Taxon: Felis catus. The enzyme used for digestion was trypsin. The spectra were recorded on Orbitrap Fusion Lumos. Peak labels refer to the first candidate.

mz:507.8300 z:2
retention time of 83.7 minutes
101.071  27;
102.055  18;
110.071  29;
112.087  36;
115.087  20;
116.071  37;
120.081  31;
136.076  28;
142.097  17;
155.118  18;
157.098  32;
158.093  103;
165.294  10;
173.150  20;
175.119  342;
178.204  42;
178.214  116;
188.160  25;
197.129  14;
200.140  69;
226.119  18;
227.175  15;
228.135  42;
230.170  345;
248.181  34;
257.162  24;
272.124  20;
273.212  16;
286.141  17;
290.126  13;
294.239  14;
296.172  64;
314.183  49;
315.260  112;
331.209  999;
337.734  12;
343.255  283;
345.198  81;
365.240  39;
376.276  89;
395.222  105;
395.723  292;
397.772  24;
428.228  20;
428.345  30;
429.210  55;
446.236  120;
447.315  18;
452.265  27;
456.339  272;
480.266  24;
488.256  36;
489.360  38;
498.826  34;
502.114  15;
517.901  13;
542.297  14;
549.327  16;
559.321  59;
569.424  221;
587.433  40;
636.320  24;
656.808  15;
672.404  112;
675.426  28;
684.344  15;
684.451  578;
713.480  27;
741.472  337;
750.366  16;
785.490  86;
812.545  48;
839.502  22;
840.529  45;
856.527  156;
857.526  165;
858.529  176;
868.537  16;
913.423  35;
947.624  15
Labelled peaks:
175.119 → y1
331.209 → y3
446.236 → y4
559.321 → y5
672.404 → y6
343.255 → b1
456.339 → b2
569.424 → b3
684.451 → b4
741.472 → b5
158.093 → y1-NH3
257.162 → y2-NH3
314.183 → y3-NH3
428.228 → y4-H2O
429.210 → y4-NH3
542.297 → y5-NH3
315.260 → a1
428.345 → a2
713.480 → a5
498.826 → p-H2O²⁺
157.098 → int. GV
227.175 → int. LL
272.124 → int. N(deam)GV
286.141 → int. LN(deam)G
112.087 → Imm-R-NH3
230.170 → tag ion
Sequences that fit:
- (tmt)-LLLN(deam)GVR (confident, 99%)
Mods: a TMT 6/10/11-plex tag on the N-terminus and deamidation on N4
Theoretical neutral mass: 1013.6436 Da
Matched intensity: 63%
Species: Felis catus